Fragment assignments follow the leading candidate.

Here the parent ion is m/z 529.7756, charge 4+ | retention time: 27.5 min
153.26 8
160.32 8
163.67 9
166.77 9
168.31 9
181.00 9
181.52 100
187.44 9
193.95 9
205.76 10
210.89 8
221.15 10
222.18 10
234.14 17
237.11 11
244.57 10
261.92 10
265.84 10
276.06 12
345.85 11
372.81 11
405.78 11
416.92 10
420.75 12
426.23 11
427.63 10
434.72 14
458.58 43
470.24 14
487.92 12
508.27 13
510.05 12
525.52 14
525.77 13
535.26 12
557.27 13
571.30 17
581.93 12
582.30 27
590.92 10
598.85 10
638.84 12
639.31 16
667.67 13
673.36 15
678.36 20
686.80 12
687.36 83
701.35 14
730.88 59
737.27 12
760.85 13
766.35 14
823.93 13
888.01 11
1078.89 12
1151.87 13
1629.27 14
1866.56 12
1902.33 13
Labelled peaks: {"234.14": "y2", "426.23": "y11^3+", "458.58": "y12^3+", "470.24": "b4", "525.52": "p-NH3^4+", "525.77": "p-NH3^4+ isotope", "557.27": "b5", "582.30": "y10^2+", "638.84": "y11^2+", "639.31": "b6-NH3", "678.36": "y12-H2O^2+", "687.36": "y12^2+", "730.88": "y13^2+", "823.93": "y15^2+"}
Matches: {"QNNLSVSPLMDRDKNGISK": "probable"}
Mods: none
Calculated mass: 2115.0743 Da
Mass error: -0.5 ppm
Share of listed intensity explained: 37%
Backbone bonds with an ion: 7 of 18
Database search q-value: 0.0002
From protein: Phosphodiesterase (CHLRE_07g342350v5, A0A2K3DKM3)
Species: Chlamydomonas reinhardtii
Residues the ladder does not order: Q1-L4, M10-I17, S18-K19

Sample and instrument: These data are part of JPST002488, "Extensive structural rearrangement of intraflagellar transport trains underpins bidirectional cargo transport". Origin (species): Chlamydomonas reinhardtii. The sample: strain: CC-4422 (dhc1b-3, mt+); genotype: dhc1b-3 temperature-sensitive dynein-2 heavy chain mutant; material: cilia; treatment: 34 °C for 10 hours, in situ DSSO cross-linking; medium: Tris-acetate-phosphate (TAP); extract: DSSO cross-linked peptides, size exclusion chromatography fraction; fraction: SEC C4. The digesting enzyme was trypsin. The experiment used Orbitrap Eclipse as its mass spectrometer.